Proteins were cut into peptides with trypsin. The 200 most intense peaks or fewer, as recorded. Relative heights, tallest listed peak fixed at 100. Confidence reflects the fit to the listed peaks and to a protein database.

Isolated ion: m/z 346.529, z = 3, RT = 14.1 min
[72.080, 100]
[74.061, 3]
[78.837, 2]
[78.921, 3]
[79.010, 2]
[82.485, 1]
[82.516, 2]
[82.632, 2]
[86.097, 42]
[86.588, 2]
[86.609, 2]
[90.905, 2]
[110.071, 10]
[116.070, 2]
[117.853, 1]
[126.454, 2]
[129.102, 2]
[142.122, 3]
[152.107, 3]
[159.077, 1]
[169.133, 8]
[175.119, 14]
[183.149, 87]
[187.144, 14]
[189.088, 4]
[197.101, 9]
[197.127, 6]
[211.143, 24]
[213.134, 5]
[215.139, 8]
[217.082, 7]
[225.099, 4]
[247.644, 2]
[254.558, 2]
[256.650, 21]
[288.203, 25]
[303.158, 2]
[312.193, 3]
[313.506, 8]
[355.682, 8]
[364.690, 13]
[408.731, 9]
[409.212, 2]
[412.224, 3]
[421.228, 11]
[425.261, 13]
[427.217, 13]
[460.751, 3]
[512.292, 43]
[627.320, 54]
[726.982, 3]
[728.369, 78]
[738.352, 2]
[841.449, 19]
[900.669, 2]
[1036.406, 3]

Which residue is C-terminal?
R, that is, arginine.

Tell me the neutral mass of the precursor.
The calculation (m/z − 1.00728) × 3 returns 1036.565 Da.

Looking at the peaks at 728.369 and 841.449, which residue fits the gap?
The gap is 113.080, which matches leucine or isoleucine (L/I), residue mass 113.084.

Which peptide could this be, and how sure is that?
VPLTDSHIR
Confidence: very high
Also possible: n/a

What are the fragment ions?
72.08 imm(V) | 74.06 imm(T) | 86.10 imm(L/I) | 110.07 imm(H) | 169.13 a2+ | 175.12 y1+ | 183.15 int. PL-CO | 187.14 int. LT-CO | 189.09 int. TD-CO | 197.13 b2+ | 211.14 int. PL | 213.13 y3++ | 215.14 int. LT | 217.08 int. TD | 225.10 int. SH | 247.64 y4-H2O++ | 256.65 y4++ | 288.20 y2+ | 312.19 int. PLT | 313.51 y8+++ | 355.68 y6-H2O++ | 364.69 y6++ | 412.22 y7-H2O++ | 421.23 y7++ | 425.26 y3+ | 427.22 int. PLTD | 460.75 y8-H2O++ | 512.29 y4+ | 627.32 y5+ | 728.37 y6+ | 841.45 y7+